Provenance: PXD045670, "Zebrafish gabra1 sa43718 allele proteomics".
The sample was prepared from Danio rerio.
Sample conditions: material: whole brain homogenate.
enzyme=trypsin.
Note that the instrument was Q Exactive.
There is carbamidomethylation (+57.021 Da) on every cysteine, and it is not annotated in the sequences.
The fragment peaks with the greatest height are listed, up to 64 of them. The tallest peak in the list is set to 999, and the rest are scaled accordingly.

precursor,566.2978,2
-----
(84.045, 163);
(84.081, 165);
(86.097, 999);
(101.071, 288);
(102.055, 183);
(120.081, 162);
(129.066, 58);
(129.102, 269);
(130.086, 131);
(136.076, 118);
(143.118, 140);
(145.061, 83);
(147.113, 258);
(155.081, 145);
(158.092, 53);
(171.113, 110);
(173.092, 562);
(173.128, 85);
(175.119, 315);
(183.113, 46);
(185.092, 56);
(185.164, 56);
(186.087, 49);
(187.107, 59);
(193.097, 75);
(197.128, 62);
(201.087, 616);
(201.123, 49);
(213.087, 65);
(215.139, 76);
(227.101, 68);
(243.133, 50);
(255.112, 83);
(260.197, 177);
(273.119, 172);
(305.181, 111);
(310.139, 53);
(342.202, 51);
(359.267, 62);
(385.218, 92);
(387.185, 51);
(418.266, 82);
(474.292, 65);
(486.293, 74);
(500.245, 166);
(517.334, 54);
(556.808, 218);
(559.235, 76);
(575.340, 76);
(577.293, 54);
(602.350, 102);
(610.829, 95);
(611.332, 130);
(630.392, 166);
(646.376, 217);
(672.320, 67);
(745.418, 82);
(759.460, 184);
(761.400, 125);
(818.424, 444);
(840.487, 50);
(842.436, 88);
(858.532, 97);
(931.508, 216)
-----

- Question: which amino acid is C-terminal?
  K (lysine).

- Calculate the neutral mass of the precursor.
  1130.581 Da, obtained as 2 × (m/z − 1.00728).

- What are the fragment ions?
  86.097 (Imm-L/I) | 201.087 (b2) | 173.092 (a2) | 818.424 (y8) | 129.102 (y1-H2O) | 147.113 (y1) | 646.376 (y6) | 931.508 (y9) | 102.055 (Imm-E) | 260.197 (y2) | 84.081 (Imm-K-NH3) | 84.045 (Imm-E-H2O) | 143.118 (internal-LG-CO) | 130.086 (y1-NH3) | 761.400 (y7) | 171.113 (internal-LG) | 215.139 (internal-EL-CO) | 575.340 (y5) | 474.292 (y4) | 359.267 (y3) | 387.185 (internal-ATDV) | 243.133 (internal-EL)

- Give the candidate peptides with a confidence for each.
  AELGDATDVIK
Confidence: 99%
Other candidates: none
Likely co-fragmented peptide: RLDDLASAIR, charge 2, m/z 565.32; its peaks: 175.119 (y1) | 385.218 (b3) | 500.245 (b4) | 630.392 (y6) | 745.418 (y7) | 842.436 (b8)